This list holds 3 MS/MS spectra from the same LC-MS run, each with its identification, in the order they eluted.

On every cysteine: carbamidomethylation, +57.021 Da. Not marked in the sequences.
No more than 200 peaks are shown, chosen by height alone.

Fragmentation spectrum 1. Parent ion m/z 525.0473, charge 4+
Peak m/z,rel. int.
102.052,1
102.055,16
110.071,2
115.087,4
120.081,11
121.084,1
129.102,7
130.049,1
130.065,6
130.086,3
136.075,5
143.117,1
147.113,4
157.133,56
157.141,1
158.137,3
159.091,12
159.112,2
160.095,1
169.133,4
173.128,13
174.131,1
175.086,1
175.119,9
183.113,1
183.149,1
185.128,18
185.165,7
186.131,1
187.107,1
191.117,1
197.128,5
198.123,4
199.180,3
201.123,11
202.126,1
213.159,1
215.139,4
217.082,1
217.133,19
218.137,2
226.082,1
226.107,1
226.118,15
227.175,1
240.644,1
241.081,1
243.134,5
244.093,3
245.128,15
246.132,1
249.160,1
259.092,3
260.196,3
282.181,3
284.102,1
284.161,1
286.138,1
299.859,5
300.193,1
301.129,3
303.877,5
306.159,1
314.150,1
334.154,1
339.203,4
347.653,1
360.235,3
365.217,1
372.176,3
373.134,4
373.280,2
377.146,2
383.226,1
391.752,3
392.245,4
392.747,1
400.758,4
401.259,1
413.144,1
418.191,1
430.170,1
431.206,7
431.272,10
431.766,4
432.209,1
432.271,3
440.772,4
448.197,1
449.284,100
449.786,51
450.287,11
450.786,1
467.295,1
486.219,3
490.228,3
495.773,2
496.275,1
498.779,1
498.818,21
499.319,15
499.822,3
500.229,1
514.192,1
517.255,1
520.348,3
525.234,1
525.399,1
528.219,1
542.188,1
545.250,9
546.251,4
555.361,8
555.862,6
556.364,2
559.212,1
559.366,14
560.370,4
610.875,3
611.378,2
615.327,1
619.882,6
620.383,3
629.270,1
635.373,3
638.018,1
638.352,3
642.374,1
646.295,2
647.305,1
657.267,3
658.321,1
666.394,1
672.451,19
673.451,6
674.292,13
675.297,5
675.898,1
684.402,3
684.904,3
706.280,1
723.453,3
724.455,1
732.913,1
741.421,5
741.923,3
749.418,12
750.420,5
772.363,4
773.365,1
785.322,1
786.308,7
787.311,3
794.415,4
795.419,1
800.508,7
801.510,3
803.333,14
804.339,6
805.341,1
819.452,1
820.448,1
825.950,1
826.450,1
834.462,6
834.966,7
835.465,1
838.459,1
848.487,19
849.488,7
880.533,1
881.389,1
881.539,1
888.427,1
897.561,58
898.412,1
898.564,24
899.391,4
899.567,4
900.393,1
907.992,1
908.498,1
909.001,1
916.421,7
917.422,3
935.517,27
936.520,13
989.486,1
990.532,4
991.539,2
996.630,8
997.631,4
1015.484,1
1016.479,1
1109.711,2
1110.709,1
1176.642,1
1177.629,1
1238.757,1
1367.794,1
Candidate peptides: {"ALPFWNEEIVPQIKAGKR at M+1": 0.99}
Protein's organism: Homo sapiens
Assigned peaks: E immonium = 102.055 | F immonium = 120.081 | F immonium 13C = 121.084 | a2 = 157.133 | a2 13C = 158.137 | W immonium = 159.091 | W immonium 13C = 160.095 | int(VP-CO) = 169.133 | y1 = 175.119 | b2 = 185.128 | int(IV-CO) = 185.165 | b2 13C = 186.131 | int(VP) = 197.128 | int(PQ-CO) = 198.123 | int(IV) = 213.159 | int(EI-CO) = 215.139 | int(PF-CO) = 217.133 | int(PF-CO) 13C = 218.137 | int(NE-H2O) = 226.082 | int(PQ) = 226.118 | int(EE-H2O) = 241.081 | int(EI) = 243.134 | int(NE) = 244.093 | int(PF) = 245.128 | int(PF) 13C = 246.132 | int(EE) = 259.092 | b3 = 282.181 | y8+++ = 299.859 | y8+++ 13C = 300.193 | int(WN) = 301.129 | int(FW-CO) = 306.159 | int(FW) = 334.154 | int(PQI) = 339.203 | y3 = 360.235 | int(EEI) = 372.176 | int(NEE) = 373.134 | y7-NH3++ = 392.245 | y7-NH3++ 13C = 392.747 | y7++ = 400.758 | y7++ 13C = 401.259 | int(WNE) = 430.170 | int(PFW) = 431.206 | y4 = 431.272 | int(PFW) 13C = 432.209 | y4 13C = 432.271 | y8-NH3++ = 440.772 | int(FWN) = 448.197 | y8++ = 449.284 | y8++ 13C = 449.786 | y8++ 13C2 = 450.287 | y8++ 13C3 = 450.786 | int(PQIK) = 467.295 | int(NEEI) = 486.219 | y9++ = 498.818 | y9++ 13C = 499.319 | y9++ 13C2 = 499.822 | int(PFWN) = 545.250 | int(PFWN) 13C = 546.251 | y10++ = 555.361 | y10++ 13C = 555.862 | y10++ 13C2 = 556.364 | int(WNEE) = 559.212 | y5 = 559.366 | y5 13C = 560.370 | y11-H2O++ = 610.875 | y11-H2O++ 13C = 611.378 | b5 = 615.327 | y11++ = 619.882 | y11++ 13C = 620.383 | y16+++ = 638.018 | y16+++ 13C = 638.352 | y6 = 672.451 | y6 13C = 673.451 | int(PFWNE) = 674.292 | int(PFWNE) 13C = 675.297 | y12++ = 684.402 | y12++ 13C = 684.904 | y13-NH3++ = 732.913 | y13++ = 741.421 | y13++ 13C = 741.923 | y7 = 800.508 | y7 13C = 801.510 | int(PFWNEE) = 803.333 | int(PFWNEE) 13C = 804.339 | int(PFWNEE) 13C2 = 805.341 | y14-NH3++ = 825.950 | y14-NH3++ 13C = 826.450 | y14++ = 834.462 | y14++ 13C = 834.966 | y14++ 13C2 = 835.465 | y8-NH3 = 880.533 | y8-NH3 13C = 881.539 | y8 = 897.561 | y8 13C = 898.564 | y8 13C2 = 899.567 | y15++ = 907.992 | y15++ 13C = 908.498 | y15++ 13C2 = 909.001 | y9 = 996.630 | y9 13C = 997.631 | y10 = 1109.711 | y10 13C = 1110.709 | y11 = 1238.757 | y12 = 1367.794

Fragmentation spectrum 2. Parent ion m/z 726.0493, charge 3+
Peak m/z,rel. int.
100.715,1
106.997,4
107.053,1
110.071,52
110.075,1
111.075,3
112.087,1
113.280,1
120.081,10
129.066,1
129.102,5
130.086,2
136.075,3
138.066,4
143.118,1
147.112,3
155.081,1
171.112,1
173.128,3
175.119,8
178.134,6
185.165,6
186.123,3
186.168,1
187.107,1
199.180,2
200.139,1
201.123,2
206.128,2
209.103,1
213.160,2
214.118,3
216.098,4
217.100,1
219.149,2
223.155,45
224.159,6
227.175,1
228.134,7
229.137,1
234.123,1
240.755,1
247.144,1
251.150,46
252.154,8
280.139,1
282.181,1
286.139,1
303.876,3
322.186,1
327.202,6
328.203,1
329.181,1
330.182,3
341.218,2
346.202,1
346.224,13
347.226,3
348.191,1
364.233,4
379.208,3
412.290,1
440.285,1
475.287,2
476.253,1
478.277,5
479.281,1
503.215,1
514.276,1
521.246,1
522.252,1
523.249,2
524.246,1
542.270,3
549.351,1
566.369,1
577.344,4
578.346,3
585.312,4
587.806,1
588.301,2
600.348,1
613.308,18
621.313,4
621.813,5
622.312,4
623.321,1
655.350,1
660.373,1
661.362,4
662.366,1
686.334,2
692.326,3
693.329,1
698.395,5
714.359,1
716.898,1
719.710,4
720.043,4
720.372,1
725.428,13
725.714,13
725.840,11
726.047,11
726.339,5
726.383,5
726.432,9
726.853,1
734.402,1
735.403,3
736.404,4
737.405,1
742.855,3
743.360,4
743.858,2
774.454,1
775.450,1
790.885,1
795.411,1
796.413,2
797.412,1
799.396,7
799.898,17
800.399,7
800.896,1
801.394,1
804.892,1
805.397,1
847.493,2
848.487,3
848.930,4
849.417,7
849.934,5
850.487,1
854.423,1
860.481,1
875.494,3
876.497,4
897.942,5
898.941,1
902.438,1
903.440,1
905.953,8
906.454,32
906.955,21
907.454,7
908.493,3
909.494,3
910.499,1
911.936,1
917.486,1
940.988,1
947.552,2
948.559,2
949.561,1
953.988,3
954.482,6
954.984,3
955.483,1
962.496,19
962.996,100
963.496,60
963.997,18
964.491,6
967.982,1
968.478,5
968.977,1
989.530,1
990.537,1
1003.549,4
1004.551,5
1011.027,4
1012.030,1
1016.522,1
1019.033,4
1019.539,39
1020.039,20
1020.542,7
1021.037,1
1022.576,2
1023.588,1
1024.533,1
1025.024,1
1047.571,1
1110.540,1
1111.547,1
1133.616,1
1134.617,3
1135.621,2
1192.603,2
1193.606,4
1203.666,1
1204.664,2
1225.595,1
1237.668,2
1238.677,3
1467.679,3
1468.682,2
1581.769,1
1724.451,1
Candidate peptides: {"HLLNVINENFGTLAFCRR at M+2": 0.90}
Protein's organism: Homo sapiens
Assigned peaks: H immonium = 110.071 | H immonium 13C = 111.075 | R-NH3 immonium = 112.087 | F immonium = 120.081 | y1 = 175.119 | int(VI-CO) = 185.165 | int(NV-CO) = 186.123 | int(VI-CO) 13C = 186.168 | int(LL-CO) = 199.180 | int(LN-CO) = 200.139 | int(VI) = 213.160 | int(NV) = 214.118 | a2 = 223.155 | a2 13C = 224.159 | int(LL) = 227.175 | int(LN) = 228.134 | int(LN) 13C = 229.137 | b2 = 251.150 | b2 13C = 252.154 | int(LNV) = 327.202 | int(LNV) 13C = 328.203 | int(LLN) = 341.218 | b3-H2O = 346.224 | b3-H2O 13C = 347.226 | b3 = 364.233 | int(LLNV) = 440.285 | b4 = 478.277 | b4 13C = 479.281 | a5 = 549.351 | b5 = 577.344 | b5 13C = 578.346 | y10++ = 621.313 | y10++ 13C = 621.813 | y10++ 13C2 = 622.312 | y5-NH3 = 692.326 | y5-NH3 13C = 693.329 | parent-NH3+++ = 719.710 | parent-NH3+++ 13C = 720.043 | parent-NH3+++ 13C2 = 720.372 | y12++ = 742.855 | y12++ 13C = 743.360 | y12++ 13C2 = 743.858 | y13-NH3++ = 790.885 | y13++ = 799.396 | y13++ 13C = 799.898 | y13++ 13C2 = 800.399 | y13++ 13C3 = 800.896 | y14++ = 848.930 | y15++ = 905.953 | y7-NH3 = 906.454 | y7-NH3 13C = 907.454 | y16-NH3++ = 953.988 | y16-NH3++ 13C = 954.482 | y16-NH3++ 13C2 = 954.984 | y16-NH3++ 13C3 = 955.483 | y16++ = 962.496 | y16++ 13C = 962.996 | y16++ 13C2 = 963.496 | y16++ 13C3 = 963.997 | y17++ = 1019.033 | y17++ 13C = 1019.539 | y17++ 13C2 = 1020.039 | y17++ 13C3 = 1020.542 | y9-NH3 = 1110.540 | y9-NH3 13C = 1111.547 | y12-NH3 = 1467.679 | y12-NH3 13C = 1468.682

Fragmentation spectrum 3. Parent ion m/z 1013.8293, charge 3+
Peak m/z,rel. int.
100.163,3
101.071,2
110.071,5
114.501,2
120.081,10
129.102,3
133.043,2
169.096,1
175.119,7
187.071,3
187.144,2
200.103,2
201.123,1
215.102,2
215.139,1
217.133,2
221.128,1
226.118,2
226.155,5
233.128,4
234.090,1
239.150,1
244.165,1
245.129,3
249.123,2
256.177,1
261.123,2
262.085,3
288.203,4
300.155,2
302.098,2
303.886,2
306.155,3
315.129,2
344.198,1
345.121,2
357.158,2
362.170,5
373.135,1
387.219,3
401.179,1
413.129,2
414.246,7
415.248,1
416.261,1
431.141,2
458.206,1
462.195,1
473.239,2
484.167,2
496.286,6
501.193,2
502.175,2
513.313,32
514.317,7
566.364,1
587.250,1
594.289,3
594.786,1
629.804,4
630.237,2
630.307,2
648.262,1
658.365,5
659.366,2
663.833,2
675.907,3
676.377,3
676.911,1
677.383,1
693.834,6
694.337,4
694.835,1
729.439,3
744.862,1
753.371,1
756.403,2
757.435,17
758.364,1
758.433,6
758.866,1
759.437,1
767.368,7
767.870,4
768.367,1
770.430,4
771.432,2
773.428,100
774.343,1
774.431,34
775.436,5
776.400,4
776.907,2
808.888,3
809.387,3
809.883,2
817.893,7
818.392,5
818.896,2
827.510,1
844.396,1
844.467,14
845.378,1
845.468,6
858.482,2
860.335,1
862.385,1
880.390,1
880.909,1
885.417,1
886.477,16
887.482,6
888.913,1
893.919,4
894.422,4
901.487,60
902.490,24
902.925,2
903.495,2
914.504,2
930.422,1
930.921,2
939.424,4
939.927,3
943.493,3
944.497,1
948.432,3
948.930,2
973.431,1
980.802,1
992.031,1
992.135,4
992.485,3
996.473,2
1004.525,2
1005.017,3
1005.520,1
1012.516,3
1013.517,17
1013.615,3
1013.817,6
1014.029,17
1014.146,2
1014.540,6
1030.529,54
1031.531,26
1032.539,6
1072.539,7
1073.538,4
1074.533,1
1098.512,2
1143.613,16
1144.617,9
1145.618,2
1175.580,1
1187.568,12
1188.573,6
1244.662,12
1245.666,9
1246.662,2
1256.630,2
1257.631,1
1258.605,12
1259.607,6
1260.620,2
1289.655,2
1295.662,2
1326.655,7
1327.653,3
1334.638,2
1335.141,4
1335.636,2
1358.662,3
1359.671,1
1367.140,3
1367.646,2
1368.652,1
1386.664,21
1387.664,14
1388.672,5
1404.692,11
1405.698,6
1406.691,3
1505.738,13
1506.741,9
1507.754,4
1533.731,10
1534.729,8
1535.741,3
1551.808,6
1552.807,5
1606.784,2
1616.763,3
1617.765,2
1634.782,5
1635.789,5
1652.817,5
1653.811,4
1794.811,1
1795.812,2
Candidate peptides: {"VRASPFVEGEDAQFTCTIEGAPYPQIR at M+1": 0.99}
Protein's organism: Homo sapiens
Assigned peaks: Q immonium = 101.071 | b2-NH3++ = 120.081 | C(cam) immonium = 133.043 | int(AP) = 169.096 | y1 = 175.119 | int(EG) = 187.071 | int(TI-CO) = 187.144 | int(AQ) = 200.103 | int(TI) = 215.139 | int(PF-CO) = 217.133 | int(FT-CO) = 221.128 | int(PQ) = 226.118 | int(PY-CO) = 233.128 | int(TC-CO) = 234.090 | b2-NH3 = 239.150 | int(PF) = 245.129 | int(FT) = 249.123 | b2 = 256.177 | int(PY) = 261.123 | int(TC) = 262.085 | y2 = 288.203 | int(IEG) = 300.155 | int(GED) = 302.098 | int(DAQ) = 315.129 | int(PFV) = 344.198 | int(GEDA) = 373.135 | y6++ = 387.219 | b4 = 414.246 | b4 13C = 415.248 | y3 = 416.261 | int(EGED) = 431.141 | int(DAQF) = 462.195 | int(PFVE) = 473.239 | y4-NH3 = 496.286 | y4 = 513.313 | y4 13C = 514.317 | b11++ = 594.289 | b11++ 13C = 594.786 | b12++ = 629.804 | b12++ 13C = 630.307 | b6 = 658.365 | b6 13C = 659.366 | y5 = 676.377 | y5 13C = 677.383 | b13++ = 693.834 | b13++ 13C = 694.337 | b13++ 13C2 = 694.835 | a7 = 729.439 | y13-NH3++ = 744.862 | y13++ = 753.371 | y6-NH3 = 756.403 | b7 = 757.435 | b14-H2O++ = 758.364 | b7 13C = 758.433 | b14-H2O++ 13C = 758.866 | b7 13C2 = 759.437 | b14++ = 767.368 | b14++ 13C = 767.870 | b14++ 13C2 = 768.367 | y6 = 773.428 | y6 13C = 774.431 | y6 13C2 = 775.436 | b15-H2O++ = 808.888 | b15-NH3++ = 809.387 | b15-NH3++ 13C = 809.883 | b15++ = 817.893 | b15++ 13C = 818.392 | b15++ 13C2 = 818.896 | y7 = 844.467 | y7 13C = 845.468 | a8 = 858.482 | b8 = 886.477 | b8 13C = 887.482 | y8 = 901.487 | y8 13C = 902.490 | y8 13C2 = 903.495 | b17-H2O++ = 939.424 | b17-H2O++ 13C = 939.927 | b9 = 943.493 | b9 13C = 944.497 | b17++ = 948.432 | b17++ 13C = 948.930 | y9 = 1030.529 | y9 13C = 1031.531 | y9 13C2 = 1032.539 | b10 = 1072.539 | b10 13C = 1073.538 | b10 13C2 = 1074.533 | y10 = 1143.613 | y10 13C = 1144.617 | y10 13C2 = 1145.618 | b11 = 1187.568 | b11 13C = 1188.573 | y11 = 1244.662 | y11 13C = 1245.666 | y11 13C2 = 1246.662 | b12 = 1258.605 | b12 13C = 1259.607 | b12 13C2 = 1260.620 | a13 = 1358.662 | a13 13C = 1359.671 | b25-H2O++ = 1367.140 | b25-H2O++ 13C = 1367.646 | b13 = 1386.664 | b13 13C = 1387.664 | b13 13C2 = 1388.672 | y12 = 1404.692 | y12 13C = 1405.698 | y12 13C2 = 1406.691 | y13 = 1505.738 | y13 13C = 1506.741 | y13 13C2 = 1507.754 | b14 = 1533.731 | b14 13C = 1534.729 | b14 13C2 = 1535.741 | a15 = 1606.784 | b15-H2O = 1616.763 | b15-H2O 13C = 1617.765 | b15 = 1634.782 | b15 13C = 1635.789 | y14 = 1652.817 | y14 13C = 1653.811 | b16 = 1794.811 | b16 13C = 1795.812

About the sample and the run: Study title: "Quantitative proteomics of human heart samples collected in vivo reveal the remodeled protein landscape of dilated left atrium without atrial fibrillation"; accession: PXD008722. Sampled organism(s): Homo sapiens. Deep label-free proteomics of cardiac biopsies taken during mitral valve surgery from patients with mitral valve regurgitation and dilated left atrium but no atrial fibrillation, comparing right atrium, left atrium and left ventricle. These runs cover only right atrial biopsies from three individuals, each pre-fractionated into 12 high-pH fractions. The sample: material: right atrium biopsy; clinical group: mitral valve regurgitation; fraction: 6. Proteolytic enzyme: trypsin. Spectra were recorded on Q Exactive using HCD fragmentation.